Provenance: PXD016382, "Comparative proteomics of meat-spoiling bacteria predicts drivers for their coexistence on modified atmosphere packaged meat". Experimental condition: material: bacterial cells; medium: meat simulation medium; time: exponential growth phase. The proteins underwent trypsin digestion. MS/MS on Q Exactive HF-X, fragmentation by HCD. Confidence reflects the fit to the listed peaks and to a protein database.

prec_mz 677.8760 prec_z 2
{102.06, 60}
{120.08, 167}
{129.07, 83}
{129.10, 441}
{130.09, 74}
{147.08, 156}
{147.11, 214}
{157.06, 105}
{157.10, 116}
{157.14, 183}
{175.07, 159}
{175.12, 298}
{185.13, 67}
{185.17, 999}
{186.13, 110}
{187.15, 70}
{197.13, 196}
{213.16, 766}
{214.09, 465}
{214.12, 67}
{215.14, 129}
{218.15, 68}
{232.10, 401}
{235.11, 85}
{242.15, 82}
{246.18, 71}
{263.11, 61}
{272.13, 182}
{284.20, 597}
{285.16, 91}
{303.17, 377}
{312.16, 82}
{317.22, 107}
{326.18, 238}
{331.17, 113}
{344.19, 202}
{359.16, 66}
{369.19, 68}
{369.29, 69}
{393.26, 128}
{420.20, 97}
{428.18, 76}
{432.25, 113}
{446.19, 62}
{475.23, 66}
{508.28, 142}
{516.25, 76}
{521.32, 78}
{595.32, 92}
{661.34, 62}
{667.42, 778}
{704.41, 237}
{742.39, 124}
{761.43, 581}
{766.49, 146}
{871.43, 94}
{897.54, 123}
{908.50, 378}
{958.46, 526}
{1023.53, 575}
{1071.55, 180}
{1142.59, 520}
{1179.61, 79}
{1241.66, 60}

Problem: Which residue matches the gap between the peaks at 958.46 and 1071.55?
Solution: With a residue mass of 113.08, leucine or isoleucine (L/I) matches the gap of 113.09.

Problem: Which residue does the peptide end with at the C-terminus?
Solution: K = lysine.

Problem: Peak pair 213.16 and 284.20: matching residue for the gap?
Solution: The spacing comes out at 71.04. That corresponds to alanine (A), residue mass 71.04.

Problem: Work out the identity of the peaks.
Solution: 147.11 [y1 +K] | 218.15 [y2 +A] | 317.22 [y3 +V] | 432.25 [y4 +D] | 595.32 [y5 +Y] | 742.39 [y6 +F] | 871.43 [y7 +E] | 958.46 [y8 +S] | 1071.55 [y9 +I] | 1142.59 [y10 +A] | 1241.66 [y11 +V] | 213.16 [b2 +IV] | 284.20 [b3 +A] | 129.10 [y1-H2O] | 130.09 [y1-NH3] | 185.17 [a2] | 102.06 [Imm-E] | 120.08 [Imm-F]

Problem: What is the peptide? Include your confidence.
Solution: IVAISEFYDVAK (99%)

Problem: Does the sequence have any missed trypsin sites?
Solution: No.

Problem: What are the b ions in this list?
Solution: b2 and b3.

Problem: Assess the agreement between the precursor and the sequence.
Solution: By calculation the m/z is 677.8663, which means an error of +14.3 ppm.